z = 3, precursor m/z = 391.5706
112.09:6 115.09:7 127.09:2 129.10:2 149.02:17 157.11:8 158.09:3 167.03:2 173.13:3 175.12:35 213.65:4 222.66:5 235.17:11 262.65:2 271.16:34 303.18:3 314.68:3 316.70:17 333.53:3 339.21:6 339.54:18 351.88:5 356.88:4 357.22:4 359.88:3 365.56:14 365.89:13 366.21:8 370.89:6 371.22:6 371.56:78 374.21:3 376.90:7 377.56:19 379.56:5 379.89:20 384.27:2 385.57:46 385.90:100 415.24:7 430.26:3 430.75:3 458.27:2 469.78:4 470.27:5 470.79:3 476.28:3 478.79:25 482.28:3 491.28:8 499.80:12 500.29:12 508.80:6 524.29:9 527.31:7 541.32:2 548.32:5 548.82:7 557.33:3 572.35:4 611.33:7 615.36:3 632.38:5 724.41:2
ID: RLRDSITRR, 0.99
Modified residues: none; Formula: C47H89N21O14; Calculated monoisotopic mass: 1171.6898 Da; Explained intensity: 53%; Backbone bonds with an ion: 6 of 8; From protein: Phosphoinositide 3-kinase adapter protein 1 (PIK3AP1, Q6ZUJ8); Protein's organism: Homo sapiens; Observed mass: 1171.690 Da; Stretches of unproven order: L2-R3, T7-R8
Peak annotations:
mz,ion
112.09,imm R-NH3
127.09,b2-NH3^2+
157.11,y1-H2O
158.09,y1-NH3
175.12,y1
213.65,b3^2+
262.65,b4-NH3^2+
271.16,b4^2+
314.68,b5^2+
316.70,y5^2+
339.54,y8^3+
371.22,b6^2+
374.21,y6^2+
385.57,prec-H2O^3+
385.90,prec-NH3^3+
415.24,y3-NH3
458.27,int. SITR
491.28,b8-NH3^2+
499.80,b8^2+
500.29,y8-NH3^2+
508.80,y8^2+
524.29,b4-NH3
541.32,b4
611.33,b5-NH3
615.36,y5-NH3
632.38,y5
724.41,b6-NH3

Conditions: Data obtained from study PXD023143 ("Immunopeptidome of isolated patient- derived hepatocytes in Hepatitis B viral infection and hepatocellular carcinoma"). Origin (species): Homo sapiens. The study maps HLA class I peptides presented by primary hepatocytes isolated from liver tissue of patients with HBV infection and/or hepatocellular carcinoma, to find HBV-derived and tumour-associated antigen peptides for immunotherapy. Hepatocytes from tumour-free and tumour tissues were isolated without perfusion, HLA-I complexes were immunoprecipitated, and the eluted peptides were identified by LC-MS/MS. The spectra come from peptides that were not subjected to protease digestion. The instrument was Orbitrap Fusion Lumos, and the fragmentation method was HCD.